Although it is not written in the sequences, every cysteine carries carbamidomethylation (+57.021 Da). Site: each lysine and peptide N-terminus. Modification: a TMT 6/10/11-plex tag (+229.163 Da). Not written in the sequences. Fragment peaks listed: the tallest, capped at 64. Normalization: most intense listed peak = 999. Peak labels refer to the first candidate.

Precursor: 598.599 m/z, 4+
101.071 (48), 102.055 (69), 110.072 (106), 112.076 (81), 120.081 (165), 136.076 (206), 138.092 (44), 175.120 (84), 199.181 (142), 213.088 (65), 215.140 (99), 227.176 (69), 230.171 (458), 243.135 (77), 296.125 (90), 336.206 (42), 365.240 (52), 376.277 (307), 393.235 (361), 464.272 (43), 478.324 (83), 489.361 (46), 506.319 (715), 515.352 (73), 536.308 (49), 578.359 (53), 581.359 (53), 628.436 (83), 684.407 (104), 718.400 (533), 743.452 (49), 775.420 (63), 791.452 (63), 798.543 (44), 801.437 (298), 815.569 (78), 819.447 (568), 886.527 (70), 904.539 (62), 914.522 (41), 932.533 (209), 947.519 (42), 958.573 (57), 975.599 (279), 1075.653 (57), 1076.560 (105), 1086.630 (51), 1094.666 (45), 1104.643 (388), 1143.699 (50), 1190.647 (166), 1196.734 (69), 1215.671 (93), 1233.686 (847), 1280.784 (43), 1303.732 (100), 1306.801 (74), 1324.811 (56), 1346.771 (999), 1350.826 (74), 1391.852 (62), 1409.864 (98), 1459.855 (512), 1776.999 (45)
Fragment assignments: 102.06 is E immonium; 136.08 is Y immonium; 199.18 is internal LL-CO; 213.09 is internal PD; 215.14 is internal TL; 227.18 is internal LL; 230.17 is tag ion; 243.14 is internal LE; 365.24 is a1; 376.28 is y1; 393.24 is b1; 478.32 is a2; 506.32 is b2; 515.35 is y2-NH3; 628.44 is y3-NH3; 718.40 is b4; 791.45 is a5; 798.54 is y5-NH3; 801.44 is b5-H2O; 815.57 is y5; 819.45 is b5; 904.54 is a6; 914.52 is b6-H2O; 932.53 is b6; 958.57 is y6-NH3; 975.60 is y6; 1086.63 is y7-H2O; 1104.64 is y7; 1215.67 is y8-H2O; 1233.69 is y8; 1346.77 is y9; 1459.86 is y10
Top candidate: YLPDTLLLEECGLLRK (confidence 0.99)
Mods: only the fixed ones
Formula: C103[13C]8H185N23[15N]2O30S
Backbone bonds with an ion: 11 of 15
Taxon: Homo sapiens
Residues whose order the peaks leave open: P3-D4, G12-R15

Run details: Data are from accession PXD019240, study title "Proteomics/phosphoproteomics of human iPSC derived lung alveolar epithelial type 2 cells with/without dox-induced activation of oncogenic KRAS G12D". The sample is from Homo sapiens. The sample: strain: iPSC line with NKX2-1 GFP and SFTPC tdTomato reporters; material: iPSC-derived alveolar epithelial type 2 cells; genotype: doxycycline-inducible KRAS G12D in AAVS1; extract: whole proteome; tmt mix: doxycycline vs vehicle. Proteolysis was carried out with trypsin. Spectrometer: Q Exactive HF-X. The software merged each recognised isotope cluster into one peak at charge 1.